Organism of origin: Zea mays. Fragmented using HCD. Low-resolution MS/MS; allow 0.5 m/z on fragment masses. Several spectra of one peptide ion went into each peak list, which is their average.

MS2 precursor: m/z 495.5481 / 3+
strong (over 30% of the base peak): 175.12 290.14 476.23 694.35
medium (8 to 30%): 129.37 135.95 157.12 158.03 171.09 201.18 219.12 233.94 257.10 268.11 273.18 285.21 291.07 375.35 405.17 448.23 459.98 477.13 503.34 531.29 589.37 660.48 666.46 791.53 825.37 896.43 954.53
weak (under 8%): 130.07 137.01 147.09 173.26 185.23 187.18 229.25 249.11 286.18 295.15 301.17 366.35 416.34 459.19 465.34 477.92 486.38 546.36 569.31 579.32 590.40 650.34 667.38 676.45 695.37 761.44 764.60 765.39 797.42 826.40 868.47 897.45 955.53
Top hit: DMFHYMALADDR (prob. 99%)
Elemental formula: C64H93N17O20S2
Intensity explained: 60%
Bond coverage: 9 of 11
Residues the ladder does not order: D1-F3
Peak annotations: y1-H2O = 157.12; y1 = 175.12; a2 = 219.12; y2-NH3 = 273.18; y2 = 290.14; y3 = 405.17; y4 = 476.23; y4 13C = 477.13; b4 = 531.29; y9 2+ = 546.36; y5 = 589.37; y5 13C = 590.40; y6 = 660.48; b5 = 694.35; b5 13C = 695.37; y7 = 791.53; b6 = 825.37; b6 13C = 826.40; b7 = 896.43; b7 13C = 897.45; y8 = 954.53; y8 13C = 955.53